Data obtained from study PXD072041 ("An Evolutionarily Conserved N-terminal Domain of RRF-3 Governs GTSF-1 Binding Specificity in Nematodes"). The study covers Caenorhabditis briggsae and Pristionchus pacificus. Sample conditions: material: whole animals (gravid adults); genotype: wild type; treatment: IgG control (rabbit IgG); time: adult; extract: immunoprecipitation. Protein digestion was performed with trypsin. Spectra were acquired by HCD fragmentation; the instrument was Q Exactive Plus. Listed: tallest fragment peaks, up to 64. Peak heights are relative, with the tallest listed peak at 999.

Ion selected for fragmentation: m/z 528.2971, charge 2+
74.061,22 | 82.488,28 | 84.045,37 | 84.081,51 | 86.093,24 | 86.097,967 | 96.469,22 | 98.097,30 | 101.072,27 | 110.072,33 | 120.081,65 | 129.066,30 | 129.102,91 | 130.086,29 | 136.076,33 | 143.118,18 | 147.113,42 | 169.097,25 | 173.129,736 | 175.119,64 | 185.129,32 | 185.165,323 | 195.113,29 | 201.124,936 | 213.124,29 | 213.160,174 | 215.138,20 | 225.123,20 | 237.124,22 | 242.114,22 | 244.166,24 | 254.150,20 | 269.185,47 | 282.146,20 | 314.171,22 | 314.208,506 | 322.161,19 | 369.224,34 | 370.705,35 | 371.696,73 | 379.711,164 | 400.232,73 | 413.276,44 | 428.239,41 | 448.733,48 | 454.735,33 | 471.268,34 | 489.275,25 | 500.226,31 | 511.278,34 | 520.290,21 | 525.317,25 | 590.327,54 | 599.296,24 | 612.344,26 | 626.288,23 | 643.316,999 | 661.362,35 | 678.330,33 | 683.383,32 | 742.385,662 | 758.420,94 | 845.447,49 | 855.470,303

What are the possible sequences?
SIIVN(deam)GAPQR (98%)

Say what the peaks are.
84.05 = immonium Q-NH3 | 86.10 = immonium L/I | 101.07 = immonium Q | 129.07 = internal GA | 169.10 = internal AP | 173.13 = a(2) | 175.12 = y(1) | 185.17 = internal IV-CO | 201.12 = b(2) | 213.16 = internal IV | 314.21 = b(3) | 322.16 = y(6)++ | 371.70 = y(7)++ | 400.23 = y(3) | 413.28 = b(4) | 428.24 = y(8)++ | 471.27 = y(4) | 511.28 = b(5)-NH3 | 626.29 = y(6)-NH3 | 643.32 = y(6) | 742.39 = y(7) | 855.47 = y(8)